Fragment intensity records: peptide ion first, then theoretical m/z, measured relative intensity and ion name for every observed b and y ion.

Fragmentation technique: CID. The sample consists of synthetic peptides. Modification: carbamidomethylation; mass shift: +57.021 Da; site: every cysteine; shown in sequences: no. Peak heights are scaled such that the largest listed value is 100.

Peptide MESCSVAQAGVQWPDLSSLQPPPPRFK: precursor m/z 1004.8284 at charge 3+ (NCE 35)
322.698 [1.0%](y5²⁺) 348.122 [1.0%](b3)
371.224 [2.0%](y6²⁺) 419.750 [13.0%](y7²⁺)
547.335 [2.0%](y4) 583.838 [2.0%](y10²⁺)
595.185 [1.0%](b5) 627.354 [2.0%](y11²⁺)
644.388 [3.0%](y5) 683.896 [3.0%](y12²⁺)
694.253 [5.0%](b6) 741.441 [9.0%](y6)
765.291 [3.0%](b7) 789.936 [24.0%](y14²⁺)
838.493 [22.0%](y7) 882.975 [27.0%](y15²⁺)
893.349 [7.0%](b8) 947.005 [20.0%](y16²⁺)
964.386 [12.0%](b9) 966.552 [50.0%](y8)
996.539 [3.0%](y17²⁺) 1021.408 [4.0%](b10)
1025.049 [58.0%](y18²⁺) 1060.568 [47.0%](y19²⁺)
1079.636 [2.0%](y9) 1120.476 [5.0%](b11)
1124.597 [38.0%](y20²⁺) 1160.116 [100.0%](y21²⁺)
1166.668 [4.0%](y10) 1209.650 [20.0%](y22²⁺)
1248.535 [7.0%](b12) 1253.166 [10.0%](y23²⁺)
1253.700 [26.0%](y11) 1333.181 [12.0%](y24²⁺)
1366.784 [2.0%](y12) 1376.697 [24.0%](y25²⁺)
1433.686 [3.0%](b26²⁺) 1434.614 [7.0%](b13)
1441.219 [2.0%](y26²⁺) 1481.811 [2.0%](y13)
1578.864 [3.0%](y14) 1764.943 [1.0%](y15)

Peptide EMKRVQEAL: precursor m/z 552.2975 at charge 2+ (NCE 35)
422.256 [50.0%](y7²⁺) 451.232 [12.5%](b7²⁺)
460.240 [25.0%](y4) 486.750 [100.0%](b8²⁺)
487.776 [100.0%](y8²⁺) 715.410 [37.5%](y6)
772.413 [25.0%](b6) 843.505 [25.0%](y7)

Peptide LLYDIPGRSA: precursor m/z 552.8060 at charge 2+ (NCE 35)
227.175 [11.0%](b2) 390.210 [7.0%](y4)
439.722 [9.0%](y8²⁺) 464.766 [2.0%](b8²⁺)
487.262 [100.0%](y5) 496.264 [4.0%](y9²⁺)
505.266 [15.0%](b4) 508.282 [6.0%](b9²⁺)
600.346 [15.0%](y6) 618.350 [51.0%](b5)
715.403 [18.0%](b6) 772.424 [3.0%](b7)
878.437 [41.0%](y8) 928.525 [3.0%](b8)

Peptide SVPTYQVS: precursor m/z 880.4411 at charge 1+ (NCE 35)
548.271 [2.0%](b5) 676.330 [11.0%](b6)
694.341 [100.0%](y6) 775.398 [26.0%](b7)

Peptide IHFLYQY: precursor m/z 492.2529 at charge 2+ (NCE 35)
182.081 [44.0%](y1) 251.150 [4.0%](b2)
310.140 [9.0%](y2) 337.687 [2.0%](b5²⁺)
398.219 [4.0%](b3) 401.716 [32.0%](b6²⁺)
435.711 [2.0%](y6²⁺) 473.203 [9.0%](y3)
511.303 [13.0%](b4) 674.366 [29.0%](b5)
733.356 [3.0%](y5) 802.425 [100.0%](b6)

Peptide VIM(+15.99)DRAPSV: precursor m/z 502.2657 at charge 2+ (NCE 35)
205.118 [2.0%](y2) 213.160 [22.0%](b2)
302.171 [25.0%](y3) 351.684 [3.0%](b6²⁺)
360.195 [13.0%](b3) 373.208 [7.0%](y4)
396.189 [32.0%](y7²⁺) 400.210 [11.0%](b7²⁺)
443.726 [33.0%](b8²⁺) 452.731 [27.0%](y8²⁺)
475.222 [5.0%](b4) 529.309 [5.0%](y5)
631.323 [9.0%](b5) 644.336 [32.0%](y6)
702.360 [39.0%](b6) 791.372 [100.0%](y7)
886.445 [4.0%](b8) 904.456 [2.0%](y8)

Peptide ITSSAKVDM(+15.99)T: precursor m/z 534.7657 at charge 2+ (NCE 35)
215.139 [40.0%](b2) 382.128 [6.7%](y3)
389.203 [3.3%](b4) 427.700 [3.3%](y8²⁺)
460.240 [13.3%](b5) 475.237 [36.7%](b9²⁺)
478.224 [10.0%](y9²⁺) 481.196 [13.3%](y4)
588.335 [6.7%](b6) 609.291 [13.3%](y5)
680.328 [10.0%](y6) 687.404 [10.0%](b7)
767.360 [13.3%](y7) 802.430 [13.3%](b8)
854.392 [100.0%](y8) 955.440 [10.0%](y9)

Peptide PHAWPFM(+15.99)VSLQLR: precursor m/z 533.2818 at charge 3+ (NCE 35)
175.119 [4.0%](y1) 235.119 [6.0%](b2)
246.621 [2.0%](b4²⁺) 265.176 [3.0%](y4²⁺)
288.203 [9.0%](y2) 295.148 [4.0%](b5²⁺)
306.156 [4.0%](b3) 308.692 [3.0%](y5²⁺)
358.227 [10.0%](y6²⁺) 368.682 [13.0%](b6²⁺)
416.262 [21.0%](y3) 431.744 [21.0%](y7²⁺)
442.200 [100.0%](b7²⁺) 492.235 [36.0%](b4)
505.279 [23.0%](y8²⁺) 529.346 [11.0%](y4)
553.805 [34.0%](y9²⁺) 589.288 [7.0%](b5)
591.792 [12.0%](b10²⁺) 616.378 [41.0%](y5)
646.845 [13.0%](y10²⁺) 655.821 [9.0%](b11²⁺)
682.363 [5.0%](y11²⁺) 712.363 [15.0%](b12²⁺)
715.446 [43.0%](y6) 736.357 [11.0%](b6)
750.893 [2.0%](y12²⁺) 862.482 [8.0%](y7)
883.392 [11.0%](b7) 982.460 [4.0%](b8)

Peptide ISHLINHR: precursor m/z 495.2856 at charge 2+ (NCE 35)
175.119 [5.0%](y1) 312.178 [4.0%](y2)
326.698 [1.0%](y5²⁺) 338.182 [14.0%](b3)
395.228 [100.0%](y6²⁺) 426.221 [14.0%](y3)
438.744 [37.0%](y7²⁺) 451.266 [15.0%](b4)
539.305 [36.0%](y4) 564.350 [9.0%](b5)
652.389 [31.0%](y5) 678.393 [3.0%](b6)
789.448 [4.0%](y6) 815.452 [4.0%](b7)
876.480 [2.0%](y7)

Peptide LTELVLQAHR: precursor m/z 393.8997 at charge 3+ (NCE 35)
215.139 [18.0%](b2) 256.140 [2.0%](y4²⁺)
312.178 [6.0%](y2) 344.182 [1.0%](b3)
362.217 [8.0%](y6²⁺) 383.215 [7.0%](y3)
418.759 [17.0%](y7²⁺) 457.266 [2.0%](b4)
483.280 [100.0%](y8²⁺) 511.274 [4.0%](y4)
533.804 [35.0%](y9²⁺) 556.334 [3.0%](b5)
624.358 [2.0%](y5)

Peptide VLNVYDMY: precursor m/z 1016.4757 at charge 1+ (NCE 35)
313.122 [2.0%](y2) 327.203 [5.0%](b3)
426.271 [11.0%](b4) 589.334 [15.0%](b5)
591.212 [7.0%](y4) 690.280 [5.0%](y5)
704.361 [28.0%](b6) 804.323 [7.0%](y6)
835.402 [100.0%](b7) 917.407 [1.0%](y7)